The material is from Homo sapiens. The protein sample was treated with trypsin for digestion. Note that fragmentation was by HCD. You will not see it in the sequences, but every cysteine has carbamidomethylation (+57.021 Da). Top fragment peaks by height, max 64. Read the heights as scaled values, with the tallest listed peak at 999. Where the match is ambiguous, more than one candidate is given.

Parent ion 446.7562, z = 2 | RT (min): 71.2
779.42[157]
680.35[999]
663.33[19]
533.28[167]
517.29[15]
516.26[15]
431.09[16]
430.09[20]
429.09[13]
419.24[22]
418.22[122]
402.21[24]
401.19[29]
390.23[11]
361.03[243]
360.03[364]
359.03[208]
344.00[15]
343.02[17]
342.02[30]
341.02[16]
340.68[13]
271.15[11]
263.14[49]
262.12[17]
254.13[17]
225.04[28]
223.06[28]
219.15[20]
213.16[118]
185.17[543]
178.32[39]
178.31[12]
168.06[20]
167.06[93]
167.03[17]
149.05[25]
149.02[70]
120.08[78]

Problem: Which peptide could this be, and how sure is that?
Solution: LVFNRPF
Confidence: almost certain
Could also be: nothing close

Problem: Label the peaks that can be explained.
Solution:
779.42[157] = y6
680.35[999] = y5
663.33[19] = y5-NH3
533.28[167] = y4
517.29[15] = int. VFNR
516.26[15] = y4-NH3
431.09[16] = ?
430.09[20] = ?
429.09[13] = ?
419.24[22] = y3
418.22[122] = int. FNR
402.21[24] = y3-NH3
401.19[29] = ?
390.23[11] = ?
361.03[243] = ?
360.03[364] = ?
359.03[208] = ?
344.00[15] = ?
343.02[17] = ?
342.02[30] = ?
341.02[16] = ?
340.68[13] = y5²⁺
271.15[11] = int. NR
263.14[49] = y2
262.12[17] = int. FN
254.13[17] = ?
225.04[28] = ?
223.06[28] = ?
219.15[20] = ?
213.16[118] = b2
185.17[543] = a2
178.32[39] = ?
178.31[12] = ?
168.06[20] = ?
167.06[93] = ?
167.03[17] = ?
149.05[25] = ?
149.02[70] = ?
120.08[78] = Imm-F